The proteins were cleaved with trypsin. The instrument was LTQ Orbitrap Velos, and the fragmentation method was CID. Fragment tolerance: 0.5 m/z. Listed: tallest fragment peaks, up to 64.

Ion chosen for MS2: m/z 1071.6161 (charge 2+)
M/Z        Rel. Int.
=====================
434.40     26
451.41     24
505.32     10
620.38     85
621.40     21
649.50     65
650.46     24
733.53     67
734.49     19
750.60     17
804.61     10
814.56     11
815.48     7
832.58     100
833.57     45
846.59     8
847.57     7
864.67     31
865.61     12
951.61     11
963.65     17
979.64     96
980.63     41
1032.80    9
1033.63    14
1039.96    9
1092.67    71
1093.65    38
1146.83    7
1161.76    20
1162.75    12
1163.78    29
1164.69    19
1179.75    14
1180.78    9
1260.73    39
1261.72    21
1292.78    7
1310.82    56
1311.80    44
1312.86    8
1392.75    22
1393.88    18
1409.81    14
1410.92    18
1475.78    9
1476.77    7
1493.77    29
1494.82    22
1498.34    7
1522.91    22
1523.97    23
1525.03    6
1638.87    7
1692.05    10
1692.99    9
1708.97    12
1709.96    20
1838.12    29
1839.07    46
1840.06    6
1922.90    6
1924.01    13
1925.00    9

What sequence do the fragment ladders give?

The precursor m/z of 1071.6161 at charge 2+ translates to a neutral mass of 2141.218 Da.

y ions: C-terminus first, starting mass water plus a proton (19.018):
y1 451.41: +432.39 = K(+304.21)
y3 649.50: +198.09 = maybe P + T, or V + V; order not shown
y4 750.60: +101.10 = T
y5 864.67: +114.07 = N
y6 963.65: +98.98 = V
y8 1163.78: +200.13 = maybe A + E, or L/I + S, or T + V; order not shown
y9 1310.82: +147.04 = F
y10 1409.81: +98.99 = V
y11 1522.91: +113.10 = L/I
y? 1708.97: +186.06 = maybe W, or A + D, or E + G, or S + V; order not shown
Spacing between the final y ion and MH+: 433.25 = E with the terminal +304.21

From a start of one proton (1.007), the b ions read from the N-terminal end:
b2 505.32: +504.31 = maybe A + E, or L/I + S, or T + V, after taking off the terminal +304.21; order not shown
b3 620.38: +115.06 = D
b4 733.53: +113.15 = L/I
b5 832.58: +99.05 = V
b6 979.64: +147.06 = F
b7 1092.67: +113.03 = L/I
b8 1179.75: +87.08 = S
b10 1392.75: +213.00 = maybe G + R, or N + V; order not shown
b11 1493.77: +101.02 = T
Last b -> MH+ - H2O (whole peptide): 630.44 = a gap, not read here

Given the precursor mass, the b ion at 505.32 and the y ion at 1708.97 break bonds that are 71.06 apart: A

These singly charged ions give only part of the sequence: (itraq8)-EADLVFLSVNT[198.09 Da]K(itraq8). L stands for leucine or isoleucine, which have the same mass.

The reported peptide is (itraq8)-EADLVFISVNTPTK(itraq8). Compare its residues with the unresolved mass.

198.09: PT, 198.100 by calculation
The whole peptide comes to 2141.219 Da, against 2141.218 measured.

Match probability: 99%
Peak identities: 451.41 = y1 +K(itraq8); 649.50 = y3 +PT; 750.60 = y4 +T; 864.67 = y5 +N; 963.65 = y6 +V; 1163.78 = y8 +IS; 1310.82 = y9 +F; 1409.81 = y10 +V; 1522.91 = y11 +L; 1708.97 = y13 +AD; 505.32 = b2 +(itraq8)-EA; 620.38 = b3 +D; 733.53 = b4 +L; 832.58 = b5 +V; 979.64 = b6 +F; 1092.67 = b7 +I; 1179.75 = b8 +S; 1392.75 = b10 +VN; 1493.77 = b11 +T; 846.59 = y5-H2O; 1033.63 = y7-NH3; 1146.83 = y8-NH3; 1292.78 = y9-H2O; 814.56 = b5-H2O; 1161.76 = b8-H2O; 1260.73 = b9-H2O; 1475.78 = b11-H2O; 804.61 = a5; 951.61 = a6; 434.40 = b1 or y1-NH3; 1692.05 = b13 or y13-NH3; 621.40 = b3 M+1; 650.46 = y3 M+1; 734.49 = b4 M+1; 833.57 = b5 M+1; 865.61 = y5 M+1; 980.63 = b6 M+1; 1093.65 = b7 M+1; 1162.75 = b8-H2O M+1; 1164.69 = y8 M+1; 1180.78 = b8 M+1; 1261.72 = b9-H2O M+1; 1311.80 = y9 M+1; 1393.88 = b10 M+1; 1494.82 = b11 M+1; 1523.97 = y11 M+1